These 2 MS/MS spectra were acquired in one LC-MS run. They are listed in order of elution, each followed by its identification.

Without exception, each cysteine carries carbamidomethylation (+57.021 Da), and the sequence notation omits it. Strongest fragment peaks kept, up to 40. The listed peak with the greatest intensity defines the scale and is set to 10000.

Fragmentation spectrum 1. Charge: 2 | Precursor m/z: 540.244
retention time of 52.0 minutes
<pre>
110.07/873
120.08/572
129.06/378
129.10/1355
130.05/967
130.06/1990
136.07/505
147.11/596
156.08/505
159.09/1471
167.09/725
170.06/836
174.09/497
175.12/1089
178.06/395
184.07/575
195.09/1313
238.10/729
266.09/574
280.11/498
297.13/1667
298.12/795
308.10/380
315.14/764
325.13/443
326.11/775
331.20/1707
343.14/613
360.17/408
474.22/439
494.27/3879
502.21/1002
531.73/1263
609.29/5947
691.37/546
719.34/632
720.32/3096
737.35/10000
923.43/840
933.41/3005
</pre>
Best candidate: [Acetyl]-NWQDYGVR (very strong, 99%)
Formula: C48H66N14O15 | Neutral mass: 1078.473 Da
Annotation:
129.06,a1
136.07,immonium Y
159.09,immonium W
175.12,y1
315.14,a2
325.13,b2-H2O
326.11,b2-NH3
331.20,y3
343.14,b2
360.17,y6-H2O²⁺
494.27,y4
531.73,p-NH3²⁺
609.29,y5
719.34,y6-H2O
720.32,y6-NH3
737.35,y6
923.43,y7

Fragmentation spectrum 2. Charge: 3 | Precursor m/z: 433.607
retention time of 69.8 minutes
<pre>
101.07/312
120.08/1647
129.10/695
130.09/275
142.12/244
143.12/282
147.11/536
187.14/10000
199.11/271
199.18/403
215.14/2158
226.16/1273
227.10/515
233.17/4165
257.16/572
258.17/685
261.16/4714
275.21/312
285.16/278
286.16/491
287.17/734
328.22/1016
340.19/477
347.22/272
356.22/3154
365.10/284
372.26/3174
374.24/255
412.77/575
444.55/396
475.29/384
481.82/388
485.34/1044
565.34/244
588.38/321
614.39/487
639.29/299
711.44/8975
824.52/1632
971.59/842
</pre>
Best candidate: TILFIPELPKK (very strong, 99%)
Formula: C64H107N13O15 | Neutral mass: 1297.799 Da
Annotation:
120.08,immonium F
129.10,y1-H2O
130.09,y1-NH3
147.11,y1
187.14,a2
199.11,PE-CO internal
215.14,b2
226.16,PK internal
227.10,PE internal
233.17,LF-CO internal
261.16,LF internal
275.21,y2
328.22,b3
340.19,IPE internal
347.22,y6-H2O²⁺
356.22,y6²⁺
372.26,y3
374.24,ILF internal
412.77,y7²⁺
475.29,b4
485.34,y4
614.39,y5
711.44,y6
824.52,y7
971.59,y8

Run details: The biological source of the sample is Homo sapiens. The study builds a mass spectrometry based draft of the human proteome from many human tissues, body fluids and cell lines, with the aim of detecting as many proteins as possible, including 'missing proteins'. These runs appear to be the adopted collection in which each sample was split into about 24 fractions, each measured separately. Proteolysis: trypsin. Fragmentation mode: HCD.